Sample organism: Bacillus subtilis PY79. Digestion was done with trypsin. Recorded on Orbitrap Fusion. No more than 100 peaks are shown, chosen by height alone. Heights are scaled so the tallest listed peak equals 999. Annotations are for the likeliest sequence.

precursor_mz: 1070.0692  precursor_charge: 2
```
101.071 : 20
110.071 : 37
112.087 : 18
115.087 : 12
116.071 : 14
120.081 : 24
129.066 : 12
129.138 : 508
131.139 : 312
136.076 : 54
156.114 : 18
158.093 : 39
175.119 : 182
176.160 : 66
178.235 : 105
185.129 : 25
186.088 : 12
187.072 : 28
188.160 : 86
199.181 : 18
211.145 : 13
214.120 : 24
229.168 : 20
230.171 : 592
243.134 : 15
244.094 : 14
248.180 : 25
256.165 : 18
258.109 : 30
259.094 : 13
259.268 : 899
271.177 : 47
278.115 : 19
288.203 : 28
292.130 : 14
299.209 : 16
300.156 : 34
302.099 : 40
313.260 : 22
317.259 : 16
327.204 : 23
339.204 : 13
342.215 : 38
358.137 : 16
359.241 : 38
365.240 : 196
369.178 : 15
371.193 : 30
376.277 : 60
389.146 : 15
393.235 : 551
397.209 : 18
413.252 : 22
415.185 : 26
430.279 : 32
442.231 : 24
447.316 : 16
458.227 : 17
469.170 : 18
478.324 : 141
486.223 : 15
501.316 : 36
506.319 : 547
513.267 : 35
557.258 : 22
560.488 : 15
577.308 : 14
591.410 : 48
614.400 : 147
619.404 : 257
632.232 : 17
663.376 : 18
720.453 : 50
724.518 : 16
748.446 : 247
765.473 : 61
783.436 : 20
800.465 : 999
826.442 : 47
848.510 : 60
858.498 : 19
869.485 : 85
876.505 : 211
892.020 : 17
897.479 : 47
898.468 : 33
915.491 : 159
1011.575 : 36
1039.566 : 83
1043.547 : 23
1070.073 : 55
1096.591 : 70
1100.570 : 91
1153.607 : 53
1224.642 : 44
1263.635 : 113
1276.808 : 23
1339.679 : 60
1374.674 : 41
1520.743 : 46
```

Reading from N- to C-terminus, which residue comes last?
R, that is, arginine.

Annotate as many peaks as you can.
m/z 800.465: y8+
m/z 230.171: tag ion
m/z 393.235: b1+
m/z 506.319: b2+
m/z 129.138: tag reporter
m/z 131.139: tag reporter
m/z 619.404: b3+
m/z 748.446: b4+
m/z 876.505: b5+
m/z 365.240: a1+
m/z 175.119: y1+
m/z 915.491: y9+
m/z 614.400: y6+
m/z 478.324: a2+
m/z 1263.635: y13+
m/z 1100.570: y12+
m/z 1039.566: b6+
m/z 1096.591: b7+
m/z 1339.679: b10+
m/z 848.510: a5+
m/z 1070.073: p++
m/z 136.076: imm. Y
m/z 1153.607: b8+
m/z 720.453: a4+
m/z 591.410: a3+
m/z 271.177: y2-NH3+
m/z 897.479: y9-H2O+
m/z 1520.743: y15+
m/z 1224.642: b9+
m/z 1374.674: y14-NH3+
m/z 302.099: internal DGE
m/z 158.093: y1-NH3+
m/z 342.215: y3-NH3+
m/z 359.241: y3+
m/z 501.316: y5+
m/z 1011.575: a6+
m/z 300.156: internal GEL
m/z 898.468: y9-NH3+
m/z 430.279: y4+
m/z 371.193: internal IEQ
m/z 258.109: internal EQ
m/z 288.203: y2+
m/z 187.072: internal AD
m/z 415.185: internal DGEL
m/z 185.129: internal LA
m/z 214.120: internal AAA
m/z 327.204: internal LAAA
m/z 1043.547: y11+
m/z 413.252: y4-NH3+
m/z 101.071: imm. Q
m/z 783.436: y8-NH3+
m/z 278.115: internal YGG
m/z 858.498: b5-H2O+
m/z 112.087: imm. R-NH3
m/z 256.165: internal LAA
m/z 243.134: internal IE
m/z 292.130: internal QY
m/z 244.094: internal GAD
m/z 129.066: internal GA
m/z 186.088: internal GGA

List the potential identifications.
(tmt)-YLIEQYGGADGELAAALR, probability 0.99